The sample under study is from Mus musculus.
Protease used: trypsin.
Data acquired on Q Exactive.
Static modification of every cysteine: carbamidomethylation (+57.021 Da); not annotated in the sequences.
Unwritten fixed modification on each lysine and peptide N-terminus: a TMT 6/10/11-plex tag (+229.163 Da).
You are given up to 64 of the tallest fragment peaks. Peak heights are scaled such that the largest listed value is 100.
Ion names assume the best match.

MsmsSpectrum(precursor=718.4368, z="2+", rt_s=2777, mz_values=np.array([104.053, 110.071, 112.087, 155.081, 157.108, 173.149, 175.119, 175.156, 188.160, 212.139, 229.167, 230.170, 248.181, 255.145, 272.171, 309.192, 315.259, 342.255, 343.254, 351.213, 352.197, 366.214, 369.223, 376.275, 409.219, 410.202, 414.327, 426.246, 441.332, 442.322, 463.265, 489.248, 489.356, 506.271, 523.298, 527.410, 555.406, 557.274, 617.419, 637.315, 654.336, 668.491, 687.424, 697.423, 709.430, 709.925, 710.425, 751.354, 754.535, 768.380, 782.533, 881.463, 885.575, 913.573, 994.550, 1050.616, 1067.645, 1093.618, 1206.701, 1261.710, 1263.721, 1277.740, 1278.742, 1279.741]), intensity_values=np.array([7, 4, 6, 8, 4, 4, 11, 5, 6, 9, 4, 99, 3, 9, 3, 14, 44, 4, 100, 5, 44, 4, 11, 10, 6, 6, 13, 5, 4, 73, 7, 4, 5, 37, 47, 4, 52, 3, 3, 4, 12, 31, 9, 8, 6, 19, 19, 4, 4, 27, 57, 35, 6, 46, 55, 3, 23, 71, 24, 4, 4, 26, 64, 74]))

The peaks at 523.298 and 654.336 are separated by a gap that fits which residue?
Gap of 131.038 observed, consistent with residue mass 131.040 for methionine (M).

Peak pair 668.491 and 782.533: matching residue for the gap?
The peaks are 114.042 apart, matching asparagine (N) with residue mass 114.043.

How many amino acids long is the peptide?
Residues: 11.

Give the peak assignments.
175.119: y1; 272.171: y2; 369.223: y3; 426.246: y4; 523.298: y5; 654.336: y6; 768.380: y7; 881.463: y8; 994.550: y9; 1093.618: y10; 343.254: b1; 442.322: b2; 555.406: b3; 668.491: b4; 782.533: b5; 913.573: b6; 1067.645: b8; 157.108: y1-18; 255.145: y2-17; 351.213: y3-18; 352.197: y3-17; 409.219: y4-17; 506.271: y5-17; 637.315: y6-17; 751.354: y7-17; 1050.616: b8-17; 315.259: a1; 414.327: a2; 527.410: a3; 754.535: a5; 885.575: a6; 709.430: parent-18(2+); 709.925: parent-17(2+); 155.081: internal PG; 104.053: imm. M; 112.087: imm. R-17; 230.170: intact tag; 710.425: parent-17(2+) M+1

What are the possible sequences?
LVLLNMPGPPR
Chance of being right: 0.99

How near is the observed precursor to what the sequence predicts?
The m/z should be 718.4365 in theory, so the error is +0.5 ppm.

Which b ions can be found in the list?
b1, b2, b3, b4, b5, b6 and b8.

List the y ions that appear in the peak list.
y1, y2, y3, y4, y5, y6, y7, y8, y9 and y10.

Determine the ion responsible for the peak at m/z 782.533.
m/z 782.533 = b5; the first 5 residues (LVLLN), charge 1+.